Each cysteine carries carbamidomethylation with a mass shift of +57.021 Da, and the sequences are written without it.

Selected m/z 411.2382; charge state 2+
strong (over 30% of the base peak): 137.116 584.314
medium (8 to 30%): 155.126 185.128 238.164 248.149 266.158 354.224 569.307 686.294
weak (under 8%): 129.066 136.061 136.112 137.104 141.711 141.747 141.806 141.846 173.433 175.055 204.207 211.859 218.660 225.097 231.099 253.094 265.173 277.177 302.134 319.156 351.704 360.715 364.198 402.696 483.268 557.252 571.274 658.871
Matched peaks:
mz,ion
137.116,y1-H2O
155.126,y1
238.164,b2
265.173,y2-H2O
266.158,y2-NH3
302.134,int(TEA)
354.224,y3
360.715,y6++
483.268,y4
584.314,y5
Best match: TK[Label:13C(6)15N(2)]TEAQK[Label:13C(6)15N(2)] (99%)
Modifications: a heavy SILAC label on K2 and a heavy SILAC label on K7
Chemical formula: C21[13C]12H60N6[15N]4O13
Share of listed intensity explained: 56%
Bond coverage: 5 of 6
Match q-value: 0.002
Protein: RNA-binding protein 27 (RBM27, Q9P2N5)
Organism: Homo sapiens
Stretches of unproven order: A5-Q6

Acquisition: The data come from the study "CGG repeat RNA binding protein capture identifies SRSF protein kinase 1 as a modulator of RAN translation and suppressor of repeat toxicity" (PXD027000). In terms of species, the sample is from Homo sapiens. Experimental condition: strain: HEK293T; material: cells; extract: FLAG pull-down of PP7-tagged RNA. Proteins were cut into peptides with trypsin. Data were collected with HCD fragmentation on Orbitrap Fusion.